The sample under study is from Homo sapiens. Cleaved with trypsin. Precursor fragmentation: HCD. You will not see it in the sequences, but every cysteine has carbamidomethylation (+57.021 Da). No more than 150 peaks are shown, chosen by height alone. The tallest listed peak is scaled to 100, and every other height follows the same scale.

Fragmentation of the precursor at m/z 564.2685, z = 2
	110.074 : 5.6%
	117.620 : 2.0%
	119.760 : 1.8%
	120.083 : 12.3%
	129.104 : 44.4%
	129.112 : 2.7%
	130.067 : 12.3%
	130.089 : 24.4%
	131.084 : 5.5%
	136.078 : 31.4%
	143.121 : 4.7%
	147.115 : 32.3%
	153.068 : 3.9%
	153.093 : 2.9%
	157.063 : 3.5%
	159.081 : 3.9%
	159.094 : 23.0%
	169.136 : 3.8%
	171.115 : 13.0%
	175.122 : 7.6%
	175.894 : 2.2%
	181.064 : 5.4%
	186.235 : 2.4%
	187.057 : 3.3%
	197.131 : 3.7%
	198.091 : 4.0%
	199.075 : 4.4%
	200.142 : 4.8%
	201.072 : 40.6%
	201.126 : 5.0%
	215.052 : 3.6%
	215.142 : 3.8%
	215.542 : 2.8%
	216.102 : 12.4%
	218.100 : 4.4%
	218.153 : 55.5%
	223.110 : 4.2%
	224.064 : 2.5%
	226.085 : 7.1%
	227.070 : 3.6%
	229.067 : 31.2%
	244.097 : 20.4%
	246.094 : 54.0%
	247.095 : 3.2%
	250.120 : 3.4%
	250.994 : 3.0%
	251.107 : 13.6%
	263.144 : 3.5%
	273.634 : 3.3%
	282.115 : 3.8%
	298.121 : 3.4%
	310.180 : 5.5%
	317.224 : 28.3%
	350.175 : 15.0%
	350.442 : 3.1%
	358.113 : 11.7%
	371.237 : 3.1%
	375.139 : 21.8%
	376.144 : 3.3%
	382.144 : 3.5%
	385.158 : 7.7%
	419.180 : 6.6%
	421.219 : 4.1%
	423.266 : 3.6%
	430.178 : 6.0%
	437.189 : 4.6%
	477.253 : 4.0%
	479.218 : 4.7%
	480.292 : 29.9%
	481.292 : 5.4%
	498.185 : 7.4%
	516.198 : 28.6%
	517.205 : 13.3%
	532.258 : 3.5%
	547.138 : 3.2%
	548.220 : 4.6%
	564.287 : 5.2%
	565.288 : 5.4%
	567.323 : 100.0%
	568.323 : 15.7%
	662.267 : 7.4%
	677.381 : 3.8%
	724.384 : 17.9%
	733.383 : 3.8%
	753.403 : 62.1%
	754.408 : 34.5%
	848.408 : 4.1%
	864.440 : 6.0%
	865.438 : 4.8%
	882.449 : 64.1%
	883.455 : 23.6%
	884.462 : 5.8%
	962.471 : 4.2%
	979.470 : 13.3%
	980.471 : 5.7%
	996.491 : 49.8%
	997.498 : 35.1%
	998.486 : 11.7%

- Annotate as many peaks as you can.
  y1 147.12
y2 218.15
y3 317.22
y4 480.29
y5 567.32
y6 753.40
y7 882.45
y8 996.49
b2 246.09
b3 375.14
y1-H2O 129.10
y1-NH3 130.09
y2-H2O 200.14
y2-NH3 201.13
y7-H2O 864.44
y8-NH3 979.47
b2-NH3 229.07
b3-NH3 358.11
a2 218.10
int VA-CO 143.12
int VA 171.12
int NE-CO 216.10
int SY-CO 223.11
int NE-H2O 226.09
int NE 244.10
int SY 251.11
int YV 263.14
int SYV 350.18
int WSY-H2O 419.18
int NEW 430.18
int WSY 437.19
imm Y 136.08
imm W 159.09
b2 13C 247.10
b3 13C 376.14
y4 13C 481.29
y5 13C 568.32
y6 13C 754.41
y7-H2O 13C 865.44
y7 13C 883.46
y7 13C2 884.46
y8-NH3 13C 980.47
y8 13C 997.50

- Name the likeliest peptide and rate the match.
  MNEWSYVAK, probability 99%

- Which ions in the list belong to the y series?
  y1, y2, y3, y4, y5, y6, y7 and y8.

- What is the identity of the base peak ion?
  The peak at m/z 567.323 is y5: the last 5 residues (SYVAK), charge 1+.